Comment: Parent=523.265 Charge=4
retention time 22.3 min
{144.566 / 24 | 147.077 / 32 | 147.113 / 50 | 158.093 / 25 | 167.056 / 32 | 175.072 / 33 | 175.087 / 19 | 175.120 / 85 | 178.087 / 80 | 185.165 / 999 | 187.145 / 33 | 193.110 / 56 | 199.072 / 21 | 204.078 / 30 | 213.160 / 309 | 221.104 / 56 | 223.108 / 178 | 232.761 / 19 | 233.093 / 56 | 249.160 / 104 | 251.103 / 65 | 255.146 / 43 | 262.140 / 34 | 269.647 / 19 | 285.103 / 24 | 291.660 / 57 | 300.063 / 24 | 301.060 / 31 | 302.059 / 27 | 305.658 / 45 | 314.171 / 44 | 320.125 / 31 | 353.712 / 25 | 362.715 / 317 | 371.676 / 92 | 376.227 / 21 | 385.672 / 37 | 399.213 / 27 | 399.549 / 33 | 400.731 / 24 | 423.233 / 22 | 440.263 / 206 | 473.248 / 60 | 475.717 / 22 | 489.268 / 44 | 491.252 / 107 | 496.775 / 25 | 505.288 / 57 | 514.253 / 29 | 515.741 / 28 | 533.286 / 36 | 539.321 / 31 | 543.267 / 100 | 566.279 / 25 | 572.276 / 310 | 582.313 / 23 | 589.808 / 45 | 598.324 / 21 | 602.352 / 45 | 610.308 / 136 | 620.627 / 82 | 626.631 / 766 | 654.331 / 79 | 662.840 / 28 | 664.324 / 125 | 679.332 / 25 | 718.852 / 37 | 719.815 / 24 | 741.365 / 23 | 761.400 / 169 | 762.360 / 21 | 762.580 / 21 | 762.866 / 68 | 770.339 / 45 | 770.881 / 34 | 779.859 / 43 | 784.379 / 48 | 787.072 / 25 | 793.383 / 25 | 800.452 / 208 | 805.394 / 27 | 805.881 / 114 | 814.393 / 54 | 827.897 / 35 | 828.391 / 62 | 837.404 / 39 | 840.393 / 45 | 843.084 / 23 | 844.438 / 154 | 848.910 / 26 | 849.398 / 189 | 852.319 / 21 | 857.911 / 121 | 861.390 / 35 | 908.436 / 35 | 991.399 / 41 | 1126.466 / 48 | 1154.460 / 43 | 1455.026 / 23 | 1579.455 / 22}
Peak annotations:
147.077 SS-28 internal
158.093 y1-17
175.072 SS internal
175.120 y1
185.165 a2
213.160 b2
223.108 YS-28 internal
233.093 YS-18 internal
251.103 YS internal
255.146 y2-17
362.715 y6^2
376.227 b3
399.213 y10^3
399.549 y10^3 M+1
423.233 y4-17
440.263 y4
496.775 y8-17^2
505.288 y8^2
514.253 y13^3
543.267 y14^3
572.276 y15^3
589.808 y10-17^2
598.324 y10^2
626.631 y16^3
654.331 y11-17^2
662.840 y11^2
664.324 y17^3
718.852 y12-17^2
762.360 y13-17^2
770.881 y13^2
805.394 y14-18^2
805.881 y14-17^2
814.393 y14^2
848.910 y15-18^2
849.398 y15-17^2
857.911 y15^2
Best match: VLYSSSEEGEREQRPAPR
P(correct): 99%
Alternative assignments: none close
Formula: C87H140N28O32
Calculated mass: 2089.0188 Da
Share of listed intensity explained: 61%
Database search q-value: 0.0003
From protein: Fibronectin (fn1b, A0A8C4NUH6)
Residues: 1754-1771
Measured neutral mass: 2089.031 Da
Residues whose order the peaks leave open: S6-E7, G9-E10, R11-E12, Q13-R14, P15-P17

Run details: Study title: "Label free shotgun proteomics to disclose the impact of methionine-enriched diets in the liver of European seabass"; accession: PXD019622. The sample was taken from Dicentrarchus labrax. Sample conditions: material: liver; time: 85 days of feeding. The peptides come from proteins digested with trypsin. The instrument was Q Exactive.